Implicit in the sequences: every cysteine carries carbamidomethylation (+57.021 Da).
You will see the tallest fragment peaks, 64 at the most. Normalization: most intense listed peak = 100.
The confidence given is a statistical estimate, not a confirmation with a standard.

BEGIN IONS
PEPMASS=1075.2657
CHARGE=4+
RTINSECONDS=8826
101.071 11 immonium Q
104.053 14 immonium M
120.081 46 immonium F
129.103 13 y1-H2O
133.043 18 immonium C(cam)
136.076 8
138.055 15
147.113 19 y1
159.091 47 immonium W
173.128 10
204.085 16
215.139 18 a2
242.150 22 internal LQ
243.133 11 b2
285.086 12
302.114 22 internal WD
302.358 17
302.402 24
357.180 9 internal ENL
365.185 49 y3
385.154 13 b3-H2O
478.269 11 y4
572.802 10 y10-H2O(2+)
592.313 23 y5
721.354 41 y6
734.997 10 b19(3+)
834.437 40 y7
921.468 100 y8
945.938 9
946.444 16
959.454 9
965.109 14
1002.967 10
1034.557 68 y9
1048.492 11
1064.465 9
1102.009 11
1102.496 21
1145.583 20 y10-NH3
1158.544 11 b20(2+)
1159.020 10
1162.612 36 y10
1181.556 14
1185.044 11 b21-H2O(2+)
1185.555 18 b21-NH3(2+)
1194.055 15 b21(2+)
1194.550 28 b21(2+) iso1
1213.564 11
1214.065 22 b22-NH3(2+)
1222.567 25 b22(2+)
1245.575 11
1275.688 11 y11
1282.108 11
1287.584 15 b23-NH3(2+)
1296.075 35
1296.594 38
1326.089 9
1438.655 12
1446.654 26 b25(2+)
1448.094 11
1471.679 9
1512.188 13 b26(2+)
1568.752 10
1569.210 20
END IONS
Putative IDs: {"ELCEENLNPNAHPRPTSQDLAGFWDMLQLSIENISMK": 0.99}
Modifications: only the fixed ones
Formula: C185H289N51O61S3
Monoisotopic mass: 4297.0242 Da
Precursor mass error: +2.2 ppm
Observed mass: 4297.034 Da

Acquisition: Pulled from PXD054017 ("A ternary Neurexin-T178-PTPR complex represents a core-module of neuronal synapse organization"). Species listed for the study: Mus musculus and Rattus norvegicus. Digestion: trypsin. Which fragmentation method? HCD.